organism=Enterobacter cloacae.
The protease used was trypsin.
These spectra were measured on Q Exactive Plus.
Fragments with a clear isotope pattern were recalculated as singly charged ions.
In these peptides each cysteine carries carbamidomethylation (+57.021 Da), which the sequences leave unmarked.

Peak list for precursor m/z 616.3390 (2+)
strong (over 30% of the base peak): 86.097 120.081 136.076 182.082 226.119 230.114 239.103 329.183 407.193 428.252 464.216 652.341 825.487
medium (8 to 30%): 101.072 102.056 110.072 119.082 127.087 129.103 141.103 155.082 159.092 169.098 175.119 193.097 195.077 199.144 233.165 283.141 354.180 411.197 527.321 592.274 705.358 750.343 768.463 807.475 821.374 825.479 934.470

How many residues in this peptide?
It has 13 residues.

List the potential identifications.
1. TQVVVLGAGPAGY (99%)

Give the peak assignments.
86.10 imm(L/I), 101.07 imm(Q), 127.09 internal GP-CO, 136.08 imm(Y), 141.10 internal PA-CO, 155.08 internal GP, 169.10 internal PA, 182.08 y1, 199.14 internal VV, 226.12 internal AGP, 230.11 b2, 239.10 y2, 283.14 internal GAGP, 329.18 b3, 407.19 y4, 428.25 b4, 464.22 y5, 527.32 b5, 592.27 y7, 705.36 y8, 768.46 b8, 807.48 b9-H2O, 825.48 b9

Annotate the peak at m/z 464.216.
The peak at m/z 464.216 is y5: the last 5 residues (GPAGY), charge 1+.

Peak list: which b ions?
b2, b3, b4, b5, b8 and b9.

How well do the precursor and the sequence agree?
Taking 616.3377 as the calculated m/z, the error equals +2.1 ppm.

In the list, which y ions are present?
y1, y2, y4, y5, y7 and y8.